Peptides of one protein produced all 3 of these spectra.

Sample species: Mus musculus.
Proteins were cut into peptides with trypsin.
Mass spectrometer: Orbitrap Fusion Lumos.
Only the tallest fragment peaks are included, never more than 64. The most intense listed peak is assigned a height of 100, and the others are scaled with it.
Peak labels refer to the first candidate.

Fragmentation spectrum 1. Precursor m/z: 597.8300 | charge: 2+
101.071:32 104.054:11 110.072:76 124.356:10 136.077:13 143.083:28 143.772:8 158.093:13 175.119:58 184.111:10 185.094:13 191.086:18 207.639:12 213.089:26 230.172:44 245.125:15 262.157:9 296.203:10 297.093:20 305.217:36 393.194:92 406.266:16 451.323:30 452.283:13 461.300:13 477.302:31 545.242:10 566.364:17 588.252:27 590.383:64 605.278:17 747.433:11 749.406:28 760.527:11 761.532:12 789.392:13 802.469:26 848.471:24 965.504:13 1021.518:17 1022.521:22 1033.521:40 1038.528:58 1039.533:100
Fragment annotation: 104.054 is imm. M | 158.093 is y1-NH3 | 175.119 is y1 | 245.125 is y2-NH3 | 262.157 is y2 | 305.217 is intact tag | 393.194 is y3 | 406.266 is b1 | 477.302 is b2 | 588.252 is y5-NH3 | 590.383 is b3 | 605.278 is y5 | 789.392 is y7 | 802.469 is b5
Best candidate: (tmtpro)-TALPDMSR - 0.90

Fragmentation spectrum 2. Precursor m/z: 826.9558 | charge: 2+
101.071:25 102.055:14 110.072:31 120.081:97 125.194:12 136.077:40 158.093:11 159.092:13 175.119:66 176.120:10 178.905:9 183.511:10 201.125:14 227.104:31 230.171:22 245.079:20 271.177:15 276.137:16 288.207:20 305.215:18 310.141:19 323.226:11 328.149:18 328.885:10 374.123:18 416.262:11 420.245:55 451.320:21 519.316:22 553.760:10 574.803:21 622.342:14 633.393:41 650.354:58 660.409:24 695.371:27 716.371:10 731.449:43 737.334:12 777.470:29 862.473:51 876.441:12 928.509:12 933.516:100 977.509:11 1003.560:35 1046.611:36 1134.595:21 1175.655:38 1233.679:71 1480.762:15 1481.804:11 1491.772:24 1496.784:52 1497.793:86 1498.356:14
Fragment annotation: 101.071 is imm. Q | 102.055 is imm. E | 120.081 is imm. F | 158.093 is y1-NH3 | 175.119 is y1 | 271.177 is y2-NH3 | 288.207 is y2 | 305.215 is intact tag | 416.262 is y3 | 420.245 is b1 | 519.316 is b2 | 650.354 is b3 | 716.371 is int PETIFQ | 777.470 is y6 | 876.441 is b5 | 977.509 is b6 | 1003.560 is y8 | 1134.595 is y9 | 1233.679 is y10
Best candidate: (tmtpro)-DVMPETIFQIR - 0.99

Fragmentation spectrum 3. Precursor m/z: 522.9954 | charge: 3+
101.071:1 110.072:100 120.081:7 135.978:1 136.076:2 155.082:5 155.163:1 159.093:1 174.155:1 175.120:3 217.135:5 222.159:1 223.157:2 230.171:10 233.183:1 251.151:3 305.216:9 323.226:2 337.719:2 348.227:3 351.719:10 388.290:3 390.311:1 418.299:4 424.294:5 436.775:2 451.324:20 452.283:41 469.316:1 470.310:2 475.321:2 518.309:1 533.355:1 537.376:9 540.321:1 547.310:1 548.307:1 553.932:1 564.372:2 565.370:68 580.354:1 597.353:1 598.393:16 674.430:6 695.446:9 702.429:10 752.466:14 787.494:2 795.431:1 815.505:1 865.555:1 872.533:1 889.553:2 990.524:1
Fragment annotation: 110.072 is imm. H | 120.081 is imm. F | 155.082 is int GP | 223.157 is int LH-CO | 251.151 is int LH | 305.216 is intact tag | 348.227 is y3(2+) | 351.719 is b3(2+) | 424.294 is a1 | 436.775 is b5(2+) | 451.324 is y1 | 452.283 is b1 | 537.376 is a2 | 565.370 is b2 | 598.393 is y2 | 674.430 is a3 | 695.446 is y3 | 702.429 is b3 | 752.466 is y4 | 815.505 is b4 | 865.555 is y5 | 872.533 is b5
Best candidate: (tmtpro)-FLHLGPFK(tmtpro) - 0.99

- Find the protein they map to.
  Cadherin-9 (Cdh9, P70407).

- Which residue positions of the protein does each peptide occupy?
  TALPDMSR (218-225), FLHLGPFK (357-364), DVMPETIFQIR (690-700).

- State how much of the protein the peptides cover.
  3% coverage, from 27 of 786 residues.